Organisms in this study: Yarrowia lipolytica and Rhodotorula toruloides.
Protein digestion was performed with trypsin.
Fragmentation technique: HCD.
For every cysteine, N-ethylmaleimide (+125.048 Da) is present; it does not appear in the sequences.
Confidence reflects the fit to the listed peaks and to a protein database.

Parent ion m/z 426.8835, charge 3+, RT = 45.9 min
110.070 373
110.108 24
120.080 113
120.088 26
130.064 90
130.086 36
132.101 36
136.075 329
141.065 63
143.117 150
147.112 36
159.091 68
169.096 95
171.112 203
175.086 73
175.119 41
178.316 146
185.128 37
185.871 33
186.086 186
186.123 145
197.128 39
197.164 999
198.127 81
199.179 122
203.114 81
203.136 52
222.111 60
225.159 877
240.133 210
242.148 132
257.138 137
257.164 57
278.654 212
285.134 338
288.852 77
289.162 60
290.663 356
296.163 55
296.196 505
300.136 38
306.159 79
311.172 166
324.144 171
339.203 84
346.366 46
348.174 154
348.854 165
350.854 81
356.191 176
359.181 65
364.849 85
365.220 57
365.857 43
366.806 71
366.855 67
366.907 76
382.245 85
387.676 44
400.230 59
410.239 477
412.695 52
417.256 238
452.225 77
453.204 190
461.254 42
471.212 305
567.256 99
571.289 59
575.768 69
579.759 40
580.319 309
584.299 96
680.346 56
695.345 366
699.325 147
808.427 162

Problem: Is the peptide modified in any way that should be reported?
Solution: Modifications to report: none.

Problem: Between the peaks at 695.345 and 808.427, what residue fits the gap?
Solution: Measured gap 113.082 versus residue mass 113.084: a match to leucine or isoleucine (L/I).

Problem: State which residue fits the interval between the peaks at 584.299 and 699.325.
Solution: The spacing of 115.026 matches aspartate (D), whose residue mass is 115.027.

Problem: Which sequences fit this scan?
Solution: HFWLDYNRK
Reliability: 0.99

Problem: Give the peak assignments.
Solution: 147.112 -> y(1), 417.256 -> y(3), 580.319 -> y(4), 290.663 -> y(4)^2, 695.345 -> y(5), 348.174 -> y(5)^2, 808.427 -> y(6), 571.289 -> y(8)^2, 285.134 -> b(2), 471.212 -> b(3), 584.299 -> b(4), 699.325 -> b(5), 130.086 -> y(1)-NH3, 400.230 -> y(3)-NH3, 453.204 -> b(3)-H2O, 257.138 -> a(2), 110.070 -> imm(H), 120.080 -> imm(F), 136.075 -> imm(Y), 159.091 -> imm(W)